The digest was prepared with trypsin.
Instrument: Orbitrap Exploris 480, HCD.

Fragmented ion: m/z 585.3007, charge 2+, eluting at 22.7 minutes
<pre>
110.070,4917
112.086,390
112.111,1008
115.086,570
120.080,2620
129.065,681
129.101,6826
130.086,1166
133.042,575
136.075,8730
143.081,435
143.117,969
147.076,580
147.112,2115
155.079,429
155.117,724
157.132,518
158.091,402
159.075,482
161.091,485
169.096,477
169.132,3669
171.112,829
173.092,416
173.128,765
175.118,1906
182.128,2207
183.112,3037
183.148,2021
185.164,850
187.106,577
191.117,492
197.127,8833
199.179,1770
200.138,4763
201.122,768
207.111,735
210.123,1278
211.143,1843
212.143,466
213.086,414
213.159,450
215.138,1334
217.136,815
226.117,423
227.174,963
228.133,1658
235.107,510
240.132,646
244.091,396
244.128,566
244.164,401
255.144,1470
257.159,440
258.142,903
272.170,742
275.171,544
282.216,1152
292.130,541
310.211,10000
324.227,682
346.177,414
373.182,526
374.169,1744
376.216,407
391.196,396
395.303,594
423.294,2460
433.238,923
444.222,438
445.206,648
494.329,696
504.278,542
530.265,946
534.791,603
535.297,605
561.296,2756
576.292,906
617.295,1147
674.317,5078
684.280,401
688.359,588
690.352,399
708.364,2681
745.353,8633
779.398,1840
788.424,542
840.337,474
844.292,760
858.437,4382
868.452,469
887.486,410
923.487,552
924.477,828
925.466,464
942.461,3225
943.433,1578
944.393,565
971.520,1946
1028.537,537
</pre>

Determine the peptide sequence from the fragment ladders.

A precursor at m/z 585.3007 with charge 2+ means a neutral mass of 1168.587 Da.

Reading from the C-terminal end, the y series starts at water plus a proton (19.018):
y1 147.112: +128.094 = K
y2 275.171: +128.059 = Q
y3 376.216: +101.045 = T
y4 433.238: +57.022 = G
y5 504.278: +71.040 = A
y6 561.296: +57.018 = G
y7 708.364: +147.068 = F
y8 779.398: +71.034 = A
y9 942.461: +163.063 = Y
Interval from the last y ion to the full peptide (MH+): 227.13 = a mass that would fit A + R, or L/I + N, or Q + V

Stepping through the b ions from the N-terminus, beginning from a proton (1.007):
b2 228.133: +227.126 = a mass that would fit A + R, or L/I + N, or Q + V
b3 391.196: +163.063 = Y

Putting the steps together: <gap 227.126>YAFGAGTQK. This is not a full sequence.

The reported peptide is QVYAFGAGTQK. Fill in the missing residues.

The gap of 227.126 is QV, calculated 227.127.
Peptide mass: 1168.588 Da (calculated).

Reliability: confident, 99%
Annotated peaks: 120.08 immonium F | 129.10 y1-18 | 130.09 y1-17 | 136.08 immonium Y | 147.11 y1 | 200.14 a2 | 210.12 b2-18 | 228.13 b2 | 244.13 y5-17(2+) | 257.16 y2-18 | 258.14 y2-17 | 275.17 y2 | 346.18 y7-17(2+) | 373.18 b3-18 | 374.17 b3-17 | 376.22 y3 | 391.20 b3 | 433.24 y4 | 444.22 b4-18 | 445.21 b4-17 | 504.28 y5 | 561.30 y6 | 576.29 precursor-18(2+) | 690.35 y7-18 | 708.36 y7 | 779.40 y8 | 942.46 y9